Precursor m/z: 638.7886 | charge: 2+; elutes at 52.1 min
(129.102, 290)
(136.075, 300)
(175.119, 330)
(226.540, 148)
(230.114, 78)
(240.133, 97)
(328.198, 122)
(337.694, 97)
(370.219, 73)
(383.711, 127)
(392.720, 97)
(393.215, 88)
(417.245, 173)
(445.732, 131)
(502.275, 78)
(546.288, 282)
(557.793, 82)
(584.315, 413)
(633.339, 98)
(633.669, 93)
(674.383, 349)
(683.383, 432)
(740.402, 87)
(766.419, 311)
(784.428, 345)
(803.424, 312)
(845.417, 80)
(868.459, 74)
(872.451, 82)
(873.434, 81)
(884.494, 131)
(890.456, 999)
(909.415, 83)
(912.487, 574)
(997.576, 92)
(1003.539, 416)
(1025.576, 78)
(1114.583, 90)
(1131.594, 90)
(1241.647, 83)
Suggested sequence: GFYPLGSC(cam)TM(ox)K, 60%; alternatively something unlisted, 40%
Neutral mass: 1275.563 Da
Labelled peaks:
129.102 y1-H2O
136.075 immonium Y
845.417 y8-CH4SO
909.415 y8
Probable co-eluting peptide: GGVRVDVTQLSEKELER [z=3] - y1 175.119, b4 370.219, y3 417.245, y4 546.288, b6 584.315, y5 674.383, b7 683.383, b8 784.428, y6 803.424, y7 890.456, b9 912.487, y8 1003.539, b10 1025.576, y9 1131.594, b12 1241.647

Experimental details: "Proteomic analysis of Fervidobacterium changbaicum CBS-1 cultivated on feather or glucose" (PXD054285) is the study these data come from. Species sampled: Fervidobacterium changbaicum. Sample details: strain: CBS-1; genome: CP026721. Protease: trypsin. The instrument used was Orbitrap Exploris 480.